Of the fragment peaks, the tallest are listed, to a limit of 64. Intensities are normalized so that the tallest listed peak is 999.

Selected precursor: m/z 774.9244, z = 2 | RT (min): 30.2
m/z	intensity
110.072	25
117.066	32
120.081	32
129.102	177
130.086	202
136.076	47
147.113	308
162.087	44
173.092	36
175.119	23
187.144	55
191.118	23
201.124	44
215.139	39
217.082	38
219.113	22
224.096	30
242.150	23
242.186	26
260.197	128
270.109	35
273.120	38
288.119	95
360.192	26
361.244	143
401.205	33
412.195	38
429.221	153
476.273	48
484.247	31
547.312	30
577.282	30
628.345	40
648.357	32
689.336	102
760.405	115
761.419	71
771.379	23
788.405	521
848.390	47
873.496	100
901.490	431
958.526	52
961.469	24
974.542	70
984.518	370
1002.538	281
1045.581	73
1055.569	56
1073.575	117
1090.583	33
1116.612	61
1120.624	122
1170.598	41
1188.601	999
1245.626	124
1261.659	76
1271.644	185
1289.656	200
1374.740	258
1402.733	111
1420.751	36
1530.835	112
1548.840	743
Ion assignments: 147.11 -> y1 +K, 260.20 -> y2 +L, 361.24 -> y3 +T, 476.27 -> y4 +D, 547.31 -> y5 +A, 648.36 -> y6 +T, 1120.62 -> y10, 273.12 -> b2 +[Carbamidomethyl]-SQ, 429.22 -> b3 +R, 689.34 -> b5 +PY, 788.41 -> b6 +V, 901.49 -> b7 +L, 1002.54 -> b8 +T, 1073.58 -> b9 +A, 1188.60 -> b10 +D, 1289.66 -> b11 +T, 1402.73 -> b12 +L, 129.10 -> y1-H2O, 130.09 -> y1-NH3, 242.19 -> y2-H2O, 412.20 -> b3-NH3, 771.38 -> b6-NH3, 984.52 -> b8-H2O, 1055.57 -> b9-H2O, 1170.60 -> b10-H2O, 1271.64 -> b11-H2O, 117.07 -> a1, 873.50 -> a7, 974.54 -> a8, 1045.58 -> a9, 1261.66 -> a11, 1374.74 -> a12, 1548.84 -> precursor, 173.09 -> int(TA), 187.14 -> int(LT-CO), 215.14 -> int(LT), 217.08 -> int(DT), 270.11 -> int(TAD-H2O), 288.12 -> int(TAD), 360.19 -> int(PYV), 401.21 -> int(LTAD), 136.08 -> imm(Y)
Best match: [Carbamidomethyl]-SQRPYVLTADTLK
Confidence: 70%
Other contenders: another sequence or form (30%)

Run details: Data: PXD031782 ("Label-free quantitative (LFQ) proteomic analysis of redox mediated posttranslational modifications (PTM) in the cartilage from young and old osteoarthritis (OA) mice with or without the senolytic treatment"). Sample organism: Mus musculus. Experimental condition: strain: C57BL/6; material: knee joint cartilage; health: osteoarthritis (anterior cruciate ligament transection). The proteins underwent trypsin digestion. Instrument of acquisition: Q Exactive HF.